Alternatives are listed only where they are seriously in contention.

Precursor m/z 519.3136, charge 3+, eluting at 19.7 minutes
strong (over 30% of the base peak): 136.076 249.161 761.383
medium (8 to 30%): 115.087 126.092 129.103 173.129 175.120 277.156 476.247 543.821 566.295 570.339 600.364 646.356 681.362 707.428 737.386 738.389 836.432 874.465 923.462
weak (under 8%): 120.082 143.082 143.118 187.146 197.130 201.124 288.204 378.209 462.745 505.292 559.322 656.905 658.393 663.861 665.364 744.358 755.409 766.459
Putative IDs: {"AATLIDGKKVAAEIR": 0.99}
Modifications: none; Calculated monoisotopic mass: 1554.9093 Da; Precursor mass error: +6.2 ppm; Explained intensity: 16%; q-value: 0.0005; Measured neutral mass: 1554.919 Da; Order taken from the database: D6-K9, A11-E13
Marked peaks: 175.120 [y1], 288.204 [y2], 559.322 [y5], 658.393 [y6], 543.821 [y10^2], 600.364 [y11^2], 656.905 [y12^2], 707.428 [y13^2], 143.082 [b2], 115.087 [a2]

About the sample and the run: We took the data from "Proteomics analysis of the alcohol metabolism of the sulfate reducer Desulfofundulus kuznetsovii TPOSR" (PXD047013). The biological source of the sample is Desulfofundulus sp. TPOSR. Protease for the digest: trypsin. Acquisition details: instrument Orbitrap Exploris 480, fragmentation HCD.